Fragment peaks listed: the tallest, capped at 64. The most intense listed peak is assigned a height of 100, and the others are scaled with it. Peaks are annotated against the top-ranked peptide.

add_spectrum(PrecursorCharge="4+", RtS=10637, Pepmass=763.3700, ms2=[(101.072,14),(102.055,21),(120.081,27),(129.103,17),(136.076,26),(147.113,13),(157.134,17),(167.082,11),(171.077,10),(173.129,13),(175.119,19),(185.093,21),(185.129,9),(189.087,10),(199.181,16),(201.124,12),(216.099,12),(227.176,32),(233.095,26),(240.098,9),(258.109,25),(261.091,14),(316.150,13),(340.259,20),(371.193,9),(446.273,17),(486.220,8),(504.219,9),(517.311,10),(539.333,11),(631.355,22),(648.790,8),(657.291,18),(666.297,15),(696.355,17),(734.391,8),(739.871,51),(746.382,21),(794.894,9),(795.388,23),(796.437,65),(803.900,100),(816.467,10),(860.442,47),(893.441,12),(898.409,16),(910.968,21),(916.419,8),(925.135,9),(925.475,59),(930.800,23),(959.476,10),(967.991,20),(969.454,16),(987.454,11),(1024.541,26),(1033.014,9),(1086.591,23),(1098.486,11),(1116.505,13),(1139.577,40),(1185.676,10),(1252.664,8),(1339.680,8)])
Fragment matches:
y(1) +R: 175.119
y(4) +SLA: 446.273
y(5) +A: 517.311
y(6) +N: 631.355
y(7) +D: 746.382
y(12)++: 696.355
y(13)++ +S: 739.871
y(14)++ +Q: 803.900
y(15)++ +L: 860.442
y(16)++ +T: 910.968
y(17)++ +N: 967.991
y(24)+++: 930.800
b(2) +EM: 261.091
b(7): 916.419
b(8) +A: 987.454
b(9) +E: 1116.505
b(11)++ +NT: 666.297
y(14)-H2O++: 794.894
y(14)-NH3++: 795.388
y(17)-NH3++: 959.476
b(7)-H2O: 898.409
b(8)-H2O: 969.454
b(9)-H2O: 1098.486
b(11)-H2O++: 657.291
a(1): 102.055
a(2): 233.095
internal-LA-CO: 157.134
internal-SL-CO: 173.129
internal-LA: 185.129
internal-SL: 201.124
internal-NT: 216.099
immonium Q: 101.072
immonium F: 120.081
First choice: EMLQREEAENTLQSFRQDVDNASLAR, 99%
Chemical formula: C125H204N40O47S; Theoretical neutral mass: 3049.4523 Da; Precursor error: -0.5 ppm; Bonds covered: 14 of 25; Organism: Homo sapiens; Neutral mass: 3049.451 Da; Order not fixed by the main ion series: E1-M2, L3-E7, F15-V19, S23-A25

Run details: This one is from Homo sapiens. The sample: material: cells; extract: HLA class I bound peptides (immunoprecipitation); fraction: SCX fraction 2. Fragmentation was done with HCD.